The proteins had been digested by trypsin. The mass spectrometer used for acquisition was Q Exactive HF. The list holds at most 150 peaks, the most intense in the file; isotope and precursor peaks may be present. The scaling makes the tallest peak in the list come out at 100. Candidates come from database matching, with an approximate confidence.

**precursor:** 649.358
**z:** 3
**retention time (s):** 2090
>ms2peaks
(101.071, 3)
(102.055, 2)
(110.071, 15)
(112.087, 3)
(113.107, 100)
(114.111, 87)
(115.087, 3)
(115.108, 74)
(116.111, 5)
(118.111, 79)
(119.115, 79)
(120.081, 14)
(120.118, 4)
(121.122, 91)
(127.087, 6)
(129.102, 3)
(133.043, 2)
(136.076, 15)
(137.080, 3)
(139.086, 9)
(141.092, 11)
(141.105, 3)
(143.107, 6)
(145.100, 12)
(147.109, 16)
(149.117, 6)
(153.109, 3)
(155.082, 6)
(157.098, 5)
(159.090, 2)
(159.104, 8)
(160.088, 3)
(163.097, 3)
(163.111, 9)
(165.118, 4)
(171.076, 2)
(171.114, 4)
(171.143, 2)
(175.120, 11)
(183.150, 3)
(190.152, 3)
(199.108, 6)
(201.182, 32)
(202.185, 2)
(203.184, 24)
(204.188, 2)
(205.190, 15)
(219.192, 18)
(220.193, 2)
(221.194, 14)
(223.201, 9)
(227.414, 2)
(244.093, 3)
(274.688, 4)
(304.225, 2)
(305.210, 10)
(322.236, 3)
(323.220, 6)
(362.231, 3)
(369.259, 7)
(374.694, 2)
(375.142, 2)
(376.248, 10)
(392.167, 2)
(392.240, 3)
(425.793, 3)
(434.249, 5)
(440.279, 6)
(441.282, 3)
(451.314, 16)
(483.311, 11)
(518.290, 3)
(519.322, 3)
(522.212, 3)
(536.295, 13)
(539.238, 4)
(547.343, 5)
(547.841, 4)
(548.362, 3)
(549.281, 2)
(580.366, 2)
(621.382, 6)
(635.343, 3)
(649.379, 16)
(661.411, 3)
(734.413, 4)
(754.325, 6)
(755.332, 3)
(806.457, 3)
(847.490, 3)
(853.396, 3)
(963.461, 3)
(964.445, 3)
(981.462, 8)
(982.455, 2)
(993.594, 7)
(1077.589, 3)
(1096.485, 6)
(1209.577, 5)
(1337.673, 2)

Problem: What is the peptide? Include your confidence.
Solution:
1. [+304.2054]-K[+304.2054]LDQVSQFGC[+57.0215]R (0.99)

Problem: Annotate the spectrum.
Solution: 175.12 (y1); 392.17 (y3); 539.24 (y4); 754.33 (y6); 853.40 (y7); 981.46 (y8); 1096.49 (y9); 1209.58 (y10); 369.26 (b1^2); 425.79 (b2^2); 483.31 (b3^2); 547.34 (b4^2); 806.46 (b9^2); 375.14 (y3-17); 522.21 (y4-17); 963.46 (y8-18); 964.45 (y8-17); 101.07 (immonium Q); 112.09 (immonium R-17); 133.04 (immonium C(cam)); 305.21 (intact tag); 113.11 (reporter); 114.11 (reporter); 115.11 (reporter); 116.11 (reporter); 118.11 (reporter); 119.12 (reporter); 120.12 (reporter); 121.12 (reporter); 547.84 (b4^2 iso1); 755.33 (y6 iso1)

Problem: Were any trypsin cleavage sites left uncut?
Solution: Yes: after K1 (1 in all).

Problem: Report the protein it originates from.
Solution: Protein O-GlcNAcase (A0A8C2RL19), residues 157 to 167 (shared; other genes: 2).